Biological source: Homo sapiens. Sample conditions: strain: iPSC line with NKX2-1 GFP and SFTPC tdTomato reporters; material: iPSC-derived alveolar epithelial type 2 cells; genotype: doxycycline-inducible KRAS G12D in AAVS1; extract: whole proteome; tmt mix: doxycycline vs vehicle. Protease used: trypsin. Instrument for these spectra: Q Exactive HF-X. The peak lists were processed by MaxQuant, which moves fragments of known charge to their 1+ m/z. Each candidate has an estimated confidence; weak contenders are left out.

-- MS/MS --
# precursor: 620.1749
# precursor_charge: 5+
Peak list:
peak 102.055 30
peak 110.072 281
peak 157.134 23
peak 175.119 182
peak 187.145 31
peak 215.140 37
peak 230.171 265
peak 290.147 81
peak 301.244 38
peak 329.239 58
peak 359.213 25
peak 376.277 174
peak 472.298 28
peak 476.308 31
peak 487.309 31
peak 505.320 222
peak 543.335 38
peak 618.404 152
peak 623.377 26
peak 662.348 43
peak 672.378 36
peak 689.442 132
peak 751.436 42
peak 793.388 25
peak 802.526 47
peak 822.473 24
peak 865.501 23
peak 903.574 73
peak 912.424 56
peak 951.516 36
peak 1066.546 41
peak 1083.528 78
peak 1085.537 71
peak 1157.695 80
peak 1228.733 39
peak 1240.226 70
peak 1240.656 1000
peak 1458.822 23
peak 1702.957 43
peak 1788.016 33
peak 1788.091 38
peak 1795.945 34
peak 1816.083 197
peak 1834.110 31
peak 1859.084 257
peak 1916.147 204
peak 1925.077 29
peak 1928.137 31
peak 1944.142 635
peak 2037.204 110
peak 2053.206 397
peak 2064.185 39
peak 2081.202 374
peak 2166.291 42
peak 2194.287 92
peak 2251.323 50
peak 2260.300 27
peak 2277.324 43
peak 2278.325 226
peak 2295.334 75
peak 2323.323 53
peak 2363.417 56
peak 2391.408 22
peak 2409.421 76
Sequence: (tmt)-ELAEQK(tmt)ATEK(tmt)QHITLALEK(tmt)
ID confidence: secure
Mods: a TMT 6/10/11-plex tag on the N-terminus, a TMT 6/10/11-plex tag on K6, a TMT 6/10/11-plex tag on K10 and a TMT 6/10/11-plex tag on K19
Explained intensity: 61%
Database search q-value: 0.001
Protein's organism: Homo sapiens
Order taken from the database: Q5-K6, T8-E9
Fragment ions:
Imm-E: 102.055
Imm-H: 110.072
int IT-CO: 187.145
int IT: 215.140
tag ion: 230.171
b1: 359.213
y1: 376.277
b2: 472.298
y2-H2O: 487.309
y2: 505.320
b3: 543.335
y3: 618.404
b4: 672.378
y4: 689.442
y5: 802.526
y6: 903.574
b6: 1157.695
b7: 1228.733
b16++: 1240.226
b9: 1458.822
a10: 1788.091
b10: 1816.083
a11: 1916.147
b11: 1944.142
a12: 2053.206
b12-NH3: 2064.185
b12: 2081.202
a13: 2166.291
b13: 2194.287
b14-H2O: 2277.324
b14-NH3: 2278.325
b14: 2295.334
b15-NH3: 2391.408